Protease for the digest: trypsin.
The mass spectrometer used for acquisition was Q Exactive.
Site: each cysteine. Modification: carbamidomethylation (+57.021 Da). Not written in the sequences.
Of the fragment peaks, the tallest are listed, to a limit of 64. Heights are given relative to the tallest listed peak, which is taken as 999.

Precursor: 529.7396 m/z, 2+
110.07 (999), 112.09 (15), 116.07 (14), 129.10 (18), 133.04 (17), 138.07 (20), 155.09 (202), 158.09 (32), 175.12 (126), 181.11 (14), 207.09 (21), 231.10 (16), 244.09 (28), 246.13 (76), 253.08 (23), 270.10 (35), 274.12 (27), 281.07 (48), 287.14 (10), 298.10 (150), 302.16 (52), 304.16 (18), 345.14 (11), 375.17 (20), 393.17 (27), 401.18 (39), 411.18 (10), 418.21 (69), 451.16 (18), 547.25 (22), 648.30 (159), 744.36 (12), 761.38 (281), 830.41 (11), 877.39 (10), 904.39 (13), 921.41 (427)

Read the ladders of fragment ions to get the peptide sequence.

The 2+ precursor at m/z 529.7396 corresponds to a neutral mass of 1057.465 Da.

y ions: C-terminus first, starting mass water plus a proton (19.018):
y1 175.12: +156.10 = R
y2 304.16: +129.04 = E
y3 418.21: +114.05 = N
y4 547.25: +129.04 = E
y5 648.30: +101.05 = T
y6 761.38: +113.08 = L/I
y7 921.41: +160.03 = C(+57.02)
Gap from the last y ion to MH+: 137.06 = H

With a proton (1.007) as the starting point, the b ladder from the N-terminus reads:
b2 298.10: +297.09 = a gap, perhaps C(+57.02) + H
b3 411.18: +113.08 = L/I

The matched sequence, HCITENER, has a theoretical mass of 1057.461 Da. Telling L from I takes more than these masses.

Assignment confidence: very high
Peak assignments: 110.07 is H immonium | 112.09 is R-NH3 immonium | 133.04 is C(cam) immonium | 158.09 is y(1)-NH3+ | 175.12 is y(1)+ | 231.10 is TE internal | 244.09 is EN internal | 246.13 is CI-CO internal | 270.10 is a(2)+ | 274.12 is CI internal | 287.14 is y(2)-NH3+ | 298.10 is b(2)+ | 304.16 is y(2)+ | 345.14 is TEN internal | 375.17 is CIT internal | 393.17 is b(3)-H2O+ | 401.18 is y(3)-NH3+ | 411.18 is b(3)+ | 418.21 is y(3)+ | 547.25 is y(4)+ | 648.30 is y(5)+ | 744.36 is y(6)-NH3+ | 761.38 is y(6)+ | 904.39 is y(7)-NH3+ | 921.41 is y(7)+